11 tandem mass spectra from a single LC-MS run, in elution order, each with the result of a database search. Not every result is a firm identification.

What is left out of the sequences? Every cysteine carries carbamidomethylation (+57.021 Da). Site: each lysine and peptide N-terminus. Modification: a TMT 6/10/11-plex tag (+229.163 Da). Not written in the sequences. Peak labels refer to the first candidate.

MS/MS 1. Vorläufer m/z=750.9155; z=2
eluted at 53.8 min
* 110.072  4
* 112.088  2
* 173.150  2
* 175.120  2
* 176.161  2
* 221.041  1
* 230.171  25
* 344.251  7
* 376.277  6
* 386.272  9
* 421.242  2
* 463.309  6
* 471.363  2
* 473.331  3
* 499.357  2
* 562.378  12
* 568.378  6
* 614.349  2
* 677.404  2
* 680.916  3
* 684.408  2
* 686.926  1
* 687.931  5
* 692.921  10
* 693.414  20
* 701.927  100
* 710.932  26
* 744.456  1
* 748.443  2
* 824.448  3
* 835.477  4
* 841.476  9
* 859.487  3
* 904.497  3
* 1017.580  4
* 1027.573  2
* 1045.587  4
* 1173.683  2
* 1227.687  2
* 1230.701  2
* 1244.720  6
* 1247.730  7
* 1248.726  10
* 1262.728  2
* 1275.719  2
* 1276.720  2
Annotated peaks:
y1: 376.277
y2: 463.309
y3: 562.378
y4: 677.404
y5: 748.443
y6: 835.477
b1: 386.272
b2: 499.357
y7-H3PO4: 904.497
y8-H3PO4: 1017.580
b3-H3PO4: 568.378
b6-H3PO4: 841.476
b6-H3PO4++: 421.242
b8-H3PO4: 1027.573
a2: 471.363
parent-H3PO4++: 701.927
Imm-R-NH3: 112.088
cleaved tag: 230.171
Suggested sequence: RLS[Phospho]SADVSK
Estimated confidence: 95%
Molecular formula: C55[13C]8H112N15[15N]2O22P
Intensity explained: 59%
Bond coverage: 8 of 8
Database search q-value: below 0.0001
Order not fixed by the main ion series: none

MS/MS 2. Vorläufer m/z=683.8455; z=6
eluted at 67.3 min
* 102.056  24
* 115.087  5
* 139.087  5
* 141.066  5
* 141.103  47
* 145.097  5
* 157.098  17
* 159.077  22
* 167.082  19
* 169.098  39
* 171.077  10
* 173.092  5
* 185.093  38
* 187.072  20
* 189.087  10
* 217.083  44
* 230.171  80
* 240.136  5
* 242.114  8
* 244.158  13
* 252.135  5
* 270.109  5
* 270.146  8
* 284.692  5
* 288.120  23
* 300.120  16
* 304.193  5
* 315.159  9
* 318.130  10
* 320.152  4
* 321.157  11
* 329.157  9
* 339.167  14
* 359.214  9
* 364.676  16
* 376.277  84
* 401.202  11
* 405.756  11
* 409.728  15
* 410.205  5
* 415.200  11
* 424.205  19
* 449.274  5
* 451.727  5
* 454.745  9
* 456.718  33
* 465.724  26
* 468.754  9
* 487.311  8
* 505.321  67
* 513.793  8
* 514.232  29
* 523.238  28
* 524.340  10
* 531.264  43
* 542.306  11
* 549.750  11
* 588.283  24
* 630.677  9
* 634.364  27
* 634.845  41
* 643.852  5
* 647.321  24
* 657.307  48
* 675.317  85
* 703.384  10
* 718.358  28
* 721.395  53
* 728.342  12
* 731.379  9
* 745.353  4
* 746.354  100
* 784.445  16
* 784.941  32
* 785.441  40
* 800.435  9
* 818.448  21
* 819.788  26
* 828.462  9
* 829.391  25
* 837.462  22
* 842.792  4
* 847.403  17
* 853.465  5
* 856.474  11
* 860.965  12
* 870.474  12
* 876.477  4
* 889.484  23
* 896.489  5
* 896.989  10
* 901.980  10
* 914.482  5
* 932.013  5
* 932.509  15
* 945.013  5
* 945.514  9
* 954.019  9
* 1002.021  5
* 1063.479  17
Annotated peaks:
y1: 376.277
y2: 505.321
y3: 634.364
y4: 721.395
y5: 818.448
y5++: 409.728
y6: 889.484
y12++: 837.462
y13++: 901.980
y15++: 1002.021
y17+++: 819.788
b1: 359.214
b3: 531.264
b4: 588.283
b5: 675.317
b6: 746.354
b7: 847.403
b9: 1063.479
y2-H2O: 487.311
y2-H2O++: 244.158
y4-H2O: 703.384
y5-H2O: 800.435
y12-H2O++: 828.462
b5-H2O: 657.307
b6-H2O: 728.342
b7-H2O: 829.391
a5: 647.321
a6: 718.358
internal SA-H2O: 141.066
internal AP-CO: 141.103
internal AT-CO: 145.097
internal PS-CO: 157.098
internal SA: 159.077
internal PS-H2O: 167.082
internal AP: 169.098
internal AT: 173.092
internal PS: 185.093
internal DA: 187.072
internal TD-CO: 189.087
internal TD: 217.083
internal AAP: 240.136
internal PAT-H2O: 252.135
internal TDA-H2O: 270.109
internal PAT: 270.146
internal TDA: 288.120
internal TTD-H2O: 300.120
internal TTD: 318.130
internal PKAEE: 784.445
internal PSKAGD: 785.441
Imm-E: 102.056
cleaved tag: 230.171
Suggested sequence: EGDGSATTDAAPATS[Phospho]PKAEEPSKAGDAPSEEK
Estimated confidence: 60%
Other contenders: EGDGSATT[Phospho]DAAPATSPKAEEPSKAGDAPSEEK (prob. 25%); EGDGSATTDAAPAT[Phospho]SPKAEEPSKAGDAPSEEK (prob. 10%)

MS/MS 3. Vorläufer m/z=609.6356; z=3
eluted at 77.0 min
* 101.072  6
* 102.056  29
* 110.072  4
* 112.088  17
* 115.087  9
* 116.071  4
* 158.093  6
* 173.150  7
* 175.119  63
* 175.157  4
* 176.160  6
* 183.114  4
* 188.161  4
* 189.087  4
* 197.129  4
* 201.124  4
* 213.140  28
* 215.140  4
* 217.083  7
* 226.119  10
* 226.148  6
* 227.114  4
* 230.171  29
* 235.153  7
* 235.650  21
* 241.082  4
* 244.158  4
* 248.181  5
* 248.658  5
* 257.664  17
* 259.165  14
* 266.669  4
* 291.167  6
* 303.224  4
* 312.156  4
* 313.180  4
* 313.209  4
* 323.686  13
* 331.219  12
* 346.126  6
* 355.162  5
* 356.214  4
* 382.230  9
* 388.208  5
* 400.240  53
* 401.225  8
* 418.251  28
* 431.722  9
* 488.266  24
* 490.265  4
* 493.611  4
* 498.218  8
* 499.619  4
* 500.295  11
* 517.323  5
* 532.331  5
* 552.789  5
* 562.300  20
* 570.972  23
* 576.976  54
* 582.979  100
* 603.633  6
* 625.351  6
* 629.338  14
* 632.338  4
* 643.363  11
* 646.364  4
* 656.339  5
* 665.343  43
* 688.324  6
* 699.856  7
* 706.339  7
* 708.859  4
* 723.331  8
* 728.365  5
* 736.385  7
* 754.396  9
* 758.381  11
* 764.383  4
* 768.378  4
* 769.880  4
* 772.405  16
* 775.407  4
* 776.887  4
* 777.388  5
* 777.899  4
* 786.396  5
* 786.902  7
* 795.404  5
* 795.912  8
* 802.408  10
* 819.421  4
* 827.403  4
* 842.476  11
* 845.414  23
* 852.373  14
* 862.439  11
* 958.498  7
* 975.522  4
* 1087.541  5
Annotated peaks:
y1: 175.119
y3: 418.251
y4: 517.323
y4++: 259.165
y5: 646.364
y5++: 323.686
y6: 775.407
y6++: 388.208
y7: 862.439
y7++: 431.722
y8: 975.522
y8++: 488.266
y9++: 552.789
y11++: 665.343
b1: 331.219
b2: 498.218
b4: 723.331
b5: 852.373
y1-NH3: 158.093
y2-H2O: 313.209
y3-NH3: 401.225
y4-NH3: 500.295
y5-NH3: 629.338
y6-NH3: 758.381
y7-NH3: 845.414
y8-NH3: 958.498
y9-NH3: 1087.541
y11-H2O++: 656.339
y12-H3PO4++: 699.856
b2-H3PO4: 400.240
b4-H3PO4: 625.351
b5-H3PO4: 754.396
b12-H3PO4++: 777.899
a1: 303.224
parent-H3PO4+++: 576.976
parent-H2O+++: 603.633
internal LS-H2O: 183.114
internal SE-CO: 189.087
internal LS: 201.124
internal SE: 217.083
internal PQ: 226.119
internal SEE: 346.126
internal PQE: 355.162
Imm-Q: 101.072
Imm-E: 102.056
Imm-R-NH3: 112.088
cleaved tag: 230.171
Suggested sequence: TS[Phospho]PQELSEEVSRR
Estimated confidence: 70%
Other contenders: T[Phospho]SPQELSEEVSRR (prob. 30%)

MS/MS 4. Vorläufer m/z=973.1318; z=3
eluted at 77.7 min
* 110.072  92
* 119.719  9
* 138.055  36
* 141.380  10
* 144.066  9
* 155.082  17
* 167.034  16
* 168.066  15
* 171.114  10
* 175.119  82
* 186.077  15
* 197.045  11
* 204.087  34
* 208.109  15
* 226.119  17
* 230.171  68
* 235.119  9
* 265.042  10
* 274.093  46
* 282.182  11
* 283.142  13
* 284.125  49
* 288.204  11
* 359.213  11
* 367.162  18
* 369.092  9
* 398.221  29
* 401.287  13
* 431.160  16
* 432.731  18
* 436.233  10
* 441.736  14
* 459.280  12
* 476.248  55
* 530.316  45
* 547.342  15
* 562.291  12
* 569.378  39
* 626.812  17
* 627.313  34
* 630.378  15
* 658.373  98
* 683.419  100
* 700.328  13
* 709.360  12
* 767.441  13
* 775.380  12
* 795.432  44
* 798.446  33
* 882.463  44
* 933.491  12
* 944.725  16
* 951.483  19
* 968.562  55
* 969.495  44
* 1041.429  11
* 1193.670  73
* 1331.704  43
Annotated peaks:
y1: 175.119
y2: 288.204
y3: 401.287
y5: 569.378
y6: 683.419
y7: 798.446
y9: 968.562
y11: 1193.670
b2: 459.280
b3: 530.316
b4: 658.373
b5: 795.432
b5++: 398.221
b6: 882.463
b6++: 441.736
b7: 969.495
b9++: 562.291
b10++: 626.812
b11++: 700.328
b6-H2O++: 432.731
b7-H2O: 951.483
b7-H2O++: 476.248
a4: 630.378
a5: 767.441
internal PG: 155.082
internal GL: 171.114
internal PQ: 226.119
internal PAL: 282.182
internal PQG: 283.142
internal PGE: 284.125
internal PGEM[Oxidation]: 431.160
Imm-H: 110.072
cleaved tag: 230.171
Suggested sequence: TQAQHSSPGEM[Oxidation]ASS[Phospho]PQGLDNPALLR
Estimated confidence: 90%
Other contenders: TQAQHSSPGEM[Oxidation]AS[Phospho]SPQGLDNPALLR (prob. 10%)
Molecular formula: C115[13C]4H195N35[15N]O45PS
Intensity explained: 73%
Bond coverage: 17 of 24
Order not fixed by the main ion series: T1-Q2, P8-G9, A12-S14, P15-Q16, G17-L18, P21-A22

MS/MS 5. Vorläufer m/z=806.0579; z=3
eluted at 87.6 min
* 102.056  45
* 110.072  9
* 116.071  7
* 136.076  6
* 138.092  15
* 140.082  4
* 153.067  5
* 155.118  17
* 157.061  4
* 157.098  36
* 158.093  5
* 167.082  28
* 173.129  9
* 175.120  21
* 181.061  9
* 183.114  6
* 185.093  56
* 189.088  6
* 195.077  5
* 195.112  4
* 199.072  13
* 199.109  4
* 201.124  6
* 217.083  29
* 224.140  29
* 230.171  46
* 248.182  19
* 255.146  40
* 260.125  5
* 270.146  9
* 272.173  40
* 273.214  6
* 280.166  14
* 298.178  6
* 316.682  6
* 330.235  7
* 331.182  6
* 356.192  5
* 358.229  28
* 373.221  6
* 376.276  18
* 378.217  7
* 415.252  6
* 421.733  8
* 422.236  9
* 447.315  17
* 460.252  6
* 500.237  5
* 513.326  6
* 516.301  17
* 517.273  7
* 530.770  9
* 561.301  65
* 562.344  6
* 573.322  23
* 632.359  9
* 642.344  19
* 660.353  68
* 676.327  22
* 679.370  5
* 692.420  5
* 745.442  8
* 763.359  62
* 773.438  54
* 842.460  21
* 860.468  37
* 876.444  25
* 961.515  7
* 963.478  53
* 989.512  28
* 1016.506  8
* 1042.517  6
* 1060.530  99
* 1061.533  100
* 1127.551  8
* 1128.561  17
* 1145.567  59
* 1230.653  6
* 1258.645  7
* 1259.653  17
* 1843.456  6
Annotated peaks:
y1: 175.120
y2: 272.173
y3: 373.221
y4: 460.252
y5: 561.301
y6: 676.327
y7: 763.359
y8: 876.444
y9: 963.478
y10: 1060.530
y10++: 530.770
b1: 358.229
b2: 415.252
b3: 516.301
b4: 573.322
b5: 660.353
b6: 773.438
b7: 860.468
b8: 989.512
y1-NH3: 158.093
y2-NH3: 255.146
y3-NH3: 356.192
y10-H2O: 1042.517
b5-H2O: 642.344
b7-H2O: 842.460
b10-H3PO4: 1145.567
b11-H3PO4: 1258.645
a1: 330.235
a5: 632.359
a6: 745.442
a8: 961.515
internal PS-CO: 157.098
internal PS-H2O: 167.082
internal SL-CO: 173.129
internal SL-H2O: 183.114
internal PS: 185.093
internal TS: 189.088
internal SE-H2O: 199.072
internal TP: 199.109
internal SL: 201.124
internal SE: 217.083
internal SIP-H2O: 280.166
internal SIP: 298.178
internal PSISD: 500.237
Imm-E: 102.056
cleaved tag: 230.171
y10 isotope: 1061.533
Suggested sequence: QGTGSLSES[Phospho]SIPSISDTSTPR
Estimated confidence: 65%
Other contenders: QGTGSLSESS[Phospho]IPSISDTSTPR (prob. 35%)

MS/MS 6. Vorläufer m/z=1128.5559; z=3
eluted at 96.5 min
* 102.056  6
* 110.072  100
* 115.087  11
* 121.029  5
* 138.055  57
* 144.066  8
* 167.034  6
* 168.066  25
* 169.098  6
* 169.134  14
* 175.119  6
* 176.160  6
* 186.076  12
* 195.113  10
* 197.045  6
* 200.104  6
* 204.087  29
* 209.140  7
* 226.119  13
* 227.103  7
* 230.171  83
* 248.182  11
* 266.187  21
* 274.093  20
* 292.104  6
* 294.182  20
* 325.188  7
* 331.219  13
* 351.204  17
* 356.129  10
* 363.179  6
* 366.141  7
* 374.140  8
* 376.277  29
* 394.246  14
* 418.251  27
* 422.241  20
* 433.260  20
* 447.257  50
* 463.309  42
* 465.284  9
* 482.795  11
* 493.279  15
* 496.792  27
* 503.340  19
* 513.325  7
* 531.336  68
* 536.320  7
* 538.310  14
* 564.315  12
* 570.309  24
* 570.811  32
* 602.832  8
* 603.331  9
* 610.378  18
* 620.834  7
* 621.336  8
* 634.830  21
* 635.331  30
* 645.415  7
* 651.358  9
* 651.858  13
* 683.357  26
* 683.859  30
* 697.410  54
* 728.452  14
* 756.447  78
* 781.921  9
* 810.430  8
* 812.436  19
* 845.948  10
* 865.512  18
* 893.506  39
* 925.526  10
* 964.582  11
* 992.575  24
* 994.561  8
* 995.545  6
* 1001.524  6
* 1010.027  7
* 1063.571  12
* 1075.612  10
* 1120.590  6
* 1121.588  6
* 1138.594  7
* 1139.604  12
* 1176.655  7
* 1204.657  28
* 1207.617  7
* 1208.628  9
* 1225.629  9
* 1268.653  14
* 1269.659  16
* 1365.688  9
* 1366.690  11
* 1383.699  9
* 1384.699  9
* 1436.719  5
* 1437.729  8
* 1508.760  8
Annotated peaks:
y1: 376.277
y2: 463.309
y3: 610.378
y4: 697.410
y5: 812.436
y6: 925.526
b1: 331.219
b2: 418.251
b3: 531.336
b5: 756.447
b6: 893.506
b6++: 447.257
b7: 992.575
b7++: 496.792
b8: 1139.604
b8++: 570.309
b9: 1268.653
b9++: 634.830
b10++: 683.357
y9-H3PO4: 1138.594
y10-H3PO4: 1225.629
y12-H3PO4: 1383.699
b3-H2O: 513.325
b8-CH4SO: 1075.612
b9-CH4SO: 1204.657
a3: 503.340
a5: 728.452
a6: 865.512
a7: 964.582
internal PP: 195.113
internal GAA: 200.104
internal PQ: 226.119
internal EP: 227.103
internal PPV: 294.182
internal PVGA: 325.188
internal PPVG: 351.204
internal M[Oxidation]EP-H2O: 356.129
internal PQH: 363.179
internal M[Oxidation]EP: 374.140
internal PPVGA: 422.241
internal PPVGAA: 493.279
Imm-E: 102.056
Imm-H: 110.072
cleaved tag: 230.171
b8++ isotope: 570.811
b9++ isotope: 635.331
b10++ isotope: 683.859
b9 isotope: 1269.659
y12-H3PO4 isotope: 1384.699
Suggested sequence: TSLPQHVM[Oxidation]EPPVGAAAAGTSGSS[Phospho]LDSFSK
Estimated confidence: 45%
Other contenders: TSLPQHVM[Oxidation]EPPVGAAAAGTSGS[Phospho]SLDSFSK (prob. 35%); TSLPQHVM[Oxidation]EPPVGAAAAGTS[Phospho]GSSLDSFSK (prob. 15%)

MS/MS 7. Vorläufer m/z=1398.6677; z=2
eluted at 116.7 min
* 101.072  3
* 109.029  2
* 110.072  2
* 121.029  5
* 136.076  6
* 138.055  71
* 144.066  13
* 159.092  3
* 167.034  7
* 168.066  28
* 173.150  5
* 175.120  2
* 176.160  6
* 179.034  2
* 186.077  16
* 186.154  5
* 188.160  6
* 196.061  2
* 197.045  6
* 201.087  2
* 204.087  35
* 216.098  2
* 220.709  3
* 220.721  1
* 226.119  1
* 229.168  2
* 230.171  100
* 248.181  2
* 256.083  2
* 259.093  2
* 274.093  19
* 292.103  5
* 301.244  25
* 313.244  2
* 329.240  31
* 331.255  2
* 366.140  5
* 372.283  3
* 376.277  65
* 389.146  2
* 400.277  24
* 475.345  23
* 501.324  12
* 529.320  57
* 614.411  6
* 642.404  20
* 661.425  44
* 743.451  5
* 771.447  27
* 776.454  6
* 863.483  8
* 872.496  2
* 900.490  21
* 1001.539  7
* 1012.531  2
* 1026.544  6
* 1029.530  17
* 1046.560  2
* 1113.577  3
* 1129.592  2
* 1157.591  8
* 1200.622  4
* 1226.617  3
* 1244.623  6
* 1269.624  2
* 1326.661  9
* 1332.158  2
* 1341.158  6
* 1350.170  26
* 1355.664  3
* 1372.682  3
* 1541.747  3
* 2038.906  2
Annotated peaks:
y1: 376.277
y2: 475.345
y3: 661.425
y4: 776.454
y5: 863.483
y6: 1026.544
y7: 1113.577
y8: 1200.622
b1: 329.240
b2: 400.277
b3: 529.320
b4: 642.404
b5: 771.447
b6: 900.490
b7: 1029.530
b8: 1157.591
b9: 1244.623
b10: 1372.682
y9-H3PO4: 1269.624
y10-H3PO4: 1326.661
y12-H3PO4: 1541.747
b9-H2O: 1226.617
b10-NH3: 1355.664
a1: 301.244
a2: 372.283
a3: 501.324
a4: 614.411
a5: 743.451
a6: 872.496
a7: 1001.539
a8: 1129.592
internal AE: 201.087
internal QS: 216.098
internal EE: 259.093
internal SDW: 389.146
Imm-Q: 101.072
Imm-Y: 136.076
Imm-W: 159.092
cleaved tag: 230.171
Suggested sequence: VAELEEEQSQGS[Phospho]SSYSDWVK
Estimated confidence: 90%
Other contenders: VAELEEEQSQGSS[Phospho]SYSDWVK (prob. 10%)
Molecular formula: C112[13C]8H185N26[15N]2O46P
Intensity explained: 66%
Bond coverage: 18 of 19
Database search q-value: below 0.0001
Order not fixed by the main ion series: G11-S12

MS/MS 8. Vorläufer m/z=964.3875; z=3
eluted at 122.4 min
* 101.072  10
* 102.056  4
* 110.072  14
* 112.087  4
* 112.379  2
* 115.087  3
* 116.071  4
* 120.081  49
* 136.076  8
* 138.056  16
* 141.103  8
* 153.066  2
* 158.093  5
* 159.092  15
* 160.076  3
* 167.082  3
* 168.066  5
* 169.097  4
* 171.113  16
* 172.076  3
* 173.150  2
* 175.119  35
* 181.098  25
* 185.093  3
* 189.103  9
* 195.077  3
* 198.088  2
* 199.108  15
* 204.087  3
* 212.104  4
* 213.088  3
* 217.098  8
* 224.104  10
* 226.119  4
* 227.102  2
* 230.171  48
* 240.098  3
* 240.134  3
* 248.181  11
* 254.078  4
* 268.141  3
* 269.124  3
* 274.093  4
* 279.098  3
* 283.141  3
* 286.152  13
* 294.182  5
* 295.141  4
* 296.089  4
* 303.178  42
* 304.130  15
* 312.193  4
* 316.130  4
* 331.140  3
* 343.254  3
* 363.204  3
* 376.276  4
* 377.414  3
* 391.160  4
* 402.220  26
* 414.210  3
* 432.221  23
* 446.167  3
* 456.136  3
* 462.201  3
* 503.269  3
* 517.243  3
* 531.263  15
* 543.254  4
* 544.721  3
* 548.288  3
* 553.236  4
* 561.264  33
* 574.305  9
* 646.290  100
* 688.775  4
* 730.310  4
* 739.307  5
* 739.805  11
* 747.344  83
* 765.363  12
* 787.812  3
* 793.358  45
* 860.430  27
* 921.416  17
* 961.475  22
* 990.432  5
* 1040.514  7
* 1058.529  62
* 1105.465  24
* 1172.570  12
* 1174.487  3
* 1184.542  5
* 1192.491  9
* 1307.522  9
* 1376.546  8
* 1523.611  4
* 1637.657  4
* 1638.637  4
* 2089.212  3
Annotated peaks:
y1: 175.119
y2: 303.178
y3: 432.221
y4: 561.264
y5: 747.344
y6: 860.430
y7: 961.475
y8: 1058.529
y9: 1172.570
b2: 402.220
b3: 531.263
b4: 646.290
b5: 793.358
b6: 921.416
y1-NH3: 158.093
y2-NH3: 286.152
y3-H2O: 414.210
y4-H2O: 543.254
y5-NH3: 730.310
y8-H2O: 1040.514
b7-H3PO4: 990.432
b8-H3PO4: 1105.465
b9-H3PO4: 1192.491
b10-H3PO4: 1307.522
a3: 503.269
a5: 765.363
internal PT-CO: 171.113
internal PT-H2O: 181.098
internal PT: 199.108
internal NP: 212.104
internal PTL-H2O: 294.182
internal PTL: 312.193
internal WE: 316.130
internal DFQ: 391.160
Imm-Q: 101.072
Imm-E: 102.056
Imm-R-NH3: 112.087
Imm-F: 120.081
Imm-W: 159.092
cleaved tag: 230.171
Suggested sequence: GDEDFQS[Phospho]DSDS[Phospho]FNPTLWEEQR
Estimated confidence: 95%
Molecular formula: C114[13C]4H170N29[15N]O51P2
Intensity explained: 75%
Bond coverage: 14 of 20
Order not fixed by the main ion series: G1-D2, S7-F12

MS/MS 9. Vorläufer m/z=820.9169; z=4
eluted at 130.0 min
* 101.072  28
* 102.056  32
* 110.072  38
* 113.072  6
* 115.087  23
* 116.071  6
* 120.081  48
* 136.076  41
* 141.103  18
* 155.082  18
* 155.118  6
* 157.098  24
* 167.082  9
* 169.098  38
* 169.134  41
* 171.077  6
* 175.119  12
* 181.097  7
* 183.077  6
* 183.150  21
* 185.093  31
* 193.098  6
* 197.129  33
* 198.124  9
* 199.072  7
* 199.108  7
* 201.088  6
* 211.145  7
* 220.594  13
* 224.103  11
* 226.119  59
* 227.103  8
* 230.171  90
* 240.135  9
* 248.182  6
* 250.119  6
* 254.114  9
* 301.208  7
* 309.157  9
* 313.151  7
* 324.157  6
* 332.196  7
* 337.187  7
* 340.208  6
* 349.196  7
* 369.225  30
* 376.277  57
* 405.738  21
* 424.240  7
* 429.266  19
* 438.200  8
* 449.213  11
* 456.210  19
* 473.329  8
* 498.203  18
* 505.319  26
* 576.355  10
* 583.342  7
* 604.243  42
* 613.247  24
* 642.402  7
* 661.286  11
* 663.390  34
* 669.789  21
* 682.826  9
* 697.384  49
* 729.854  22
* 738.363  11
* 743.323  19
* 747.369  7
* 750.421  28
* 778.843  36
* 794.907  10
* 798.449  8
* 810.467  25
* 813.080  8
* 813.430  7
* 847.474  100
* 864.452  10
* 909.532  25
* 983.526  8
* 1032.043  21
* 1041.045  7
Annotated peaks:
y1: 175.119
y3: 369.225
b1: 301.208
b3: 429.266
b5: 583.342
b6: 697.384
b7: 810.467
b8: 909.532
y12-H3PO4++: 813.430
Imm-E: 102.056
cleaved tag: 230.171
Suggested sequence: AAGPGNLVLPGS[Phospho]LTAS[Phospho]LECVKEEPPR
Estimated confidence: 40%
Other contenders: AAGPGNLVLPGSLT[Phospho]AS[Phospho]LECVKEEPPR (prob. 40%); AAGPGNLVLPGS[Phospho]LT[Phospho]ASLECVKEEPPR (prob. 5%)

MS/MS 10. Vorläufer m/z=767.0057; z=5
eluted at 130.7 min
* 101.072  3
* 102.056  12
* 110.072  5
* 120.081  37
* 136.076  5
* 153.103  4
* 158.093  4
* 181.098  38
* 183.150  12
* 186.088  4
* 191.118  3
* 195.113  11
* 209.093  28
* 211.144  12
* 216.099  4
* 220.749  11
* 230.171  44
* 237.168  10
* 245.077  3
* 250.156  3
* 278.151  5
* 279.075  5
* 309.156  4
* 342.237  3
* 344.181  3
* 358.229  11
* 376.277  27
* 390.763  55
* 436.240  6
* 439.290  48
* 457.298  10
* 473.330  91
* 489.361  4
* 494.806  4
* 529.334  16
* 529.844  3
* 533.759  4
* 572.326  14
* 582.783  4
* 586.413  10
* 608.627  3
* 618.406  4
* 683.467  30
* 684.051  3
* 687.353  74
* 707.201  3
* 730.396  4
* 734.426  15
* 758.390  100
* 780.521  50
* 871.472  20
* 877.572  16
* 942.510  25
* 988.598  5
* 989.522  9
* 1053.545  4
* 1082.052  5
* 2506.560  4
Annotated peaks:
y1: 376.277
y2: 473.330
y2++: 237.168
y3: 586.413
y4: 683.467
y4++: 342.237
y5: 780.521
y5++: 390.763
y6: 877.572
y6++: 439.290
b2: 358.229
b3: 457.298
b4: 572.326
b5: 687.353
b6: 758.390
b7: 871.472
b8: 942.510
b16++: 1053.545
b17++: 1082.052
y8-H3PO4++: 529.334
a6: 730.396
internal NA-CO: 158.093
internal PL-CO: 183.150
internal NA: 186.088
internal PP: 195.113
internal PL: 211.144
internal SQ: 216.099
internal PT[Phospho]: 279.075
Imm-Q: 101.072
Imm-E: 102.056
Imm-F: 120.081
cleaved tag: 230.171
Suggested sequence: GAVDDAIAFGEKTDQEGLNASQPT[Phospho]PPPLPK
Estimated confidence: 95%
Molecular formula: C158[13C]12H272N38[15N]3O56P
Intensity explained: 81%
Bond coverage: 15 of 29
Order not fixed by the main ion series: G1-A2, F9-E16, L18-T24

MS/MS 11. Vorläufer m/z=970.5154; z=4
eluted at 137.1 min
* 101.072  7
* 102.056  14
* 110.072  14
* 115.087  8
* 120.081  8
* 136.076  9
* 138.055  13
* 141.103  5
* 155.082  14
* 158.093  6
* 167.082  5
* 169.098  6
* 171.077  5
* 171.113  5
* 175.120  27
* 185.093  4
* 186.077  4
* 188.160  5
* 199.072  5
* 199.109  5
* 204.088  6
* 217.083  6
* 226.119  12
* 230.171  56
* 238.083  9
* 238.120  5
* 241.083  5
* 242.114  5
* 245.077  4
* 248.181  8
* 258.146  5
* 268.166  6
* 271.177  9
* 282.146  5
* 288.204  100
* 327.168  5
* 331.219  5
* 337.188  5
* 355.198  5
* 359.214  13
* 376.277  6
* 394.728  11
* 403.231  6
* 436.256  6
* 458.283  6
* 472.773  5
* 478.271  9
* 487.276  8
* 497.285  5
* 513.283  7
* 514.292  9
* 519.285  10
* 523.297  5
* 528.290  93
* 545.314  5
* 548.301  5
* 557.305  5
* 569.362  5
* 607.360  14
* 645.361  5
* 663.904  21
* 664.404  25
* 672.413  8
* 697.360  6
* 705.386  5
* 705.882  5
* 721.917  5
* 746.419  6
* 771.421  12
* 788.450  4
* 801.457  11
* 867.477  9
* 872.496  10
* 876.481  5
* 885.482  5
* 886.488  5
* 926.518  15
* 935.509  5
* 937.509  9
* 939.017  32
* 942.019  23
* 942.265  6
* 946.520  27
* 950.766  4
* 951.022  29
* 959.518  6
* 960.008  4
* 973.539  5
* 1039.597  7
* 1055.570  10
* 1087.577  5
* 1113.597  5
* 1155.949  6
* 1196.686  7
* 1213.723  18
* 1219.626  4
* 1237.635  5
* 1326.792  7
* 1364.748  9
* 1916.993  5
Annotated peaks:
y1: 175.120
y2: 288.204
y3: 403.231
y5: 645.361
y8: 1213.723
y8++: 607.360
y9: 1326.792
y9++: 663.904
y18++: 1087.577
b1: 359.214
b2: 458.283
b3: 545.314
b5: 788.450
b5++: 394.728
y1-NH3: 158.093
y2-NH3: 271.177
y8-NH3: 1196.686
b5-NH3: 771.421
b8-H3PO4: 1055.570
b8-H3PO4++: 528.290
b12-H3PO4++: 705.386
b16-H3PO4++: 876.481
a1: 331.219
internal GLS: 258.146
internal PGL: 268.166
internal PGLS: 355.198
internal PNK: 569.362
internal PNKIED: 926.518
Imm-E: 102.056
cleaved tag: 230.171
y9++ isotope: 664.404
b12-H3PO4++ isotope: 705.882
Suggested sequence: EVSSRPST[Phospho]PGLSVVSGISATSEDIPNKIEDLR
Estimated confidence: 80%
Other contenders: EVSSRPS[Phospho]TPGLSVVSGISATSEDIPNKIEDLR (prob. 15%)

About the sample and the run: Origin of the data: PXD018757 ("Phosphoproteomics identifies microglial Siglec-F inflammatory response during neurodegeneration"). Species of origin: Mus musculus. Urea lysis, trypsin digestion, TMT 6/10-plex labelling, pTyr IP plus IMAC, pSer/pThr motif IP, high-pH fractionation, Fe-NTA; nanoLC-MS/MS on Q Exactive Plus/HF-X Orbitrap, HCD. enzyme=trypsin. The technique used to fragment the peptides was HCD.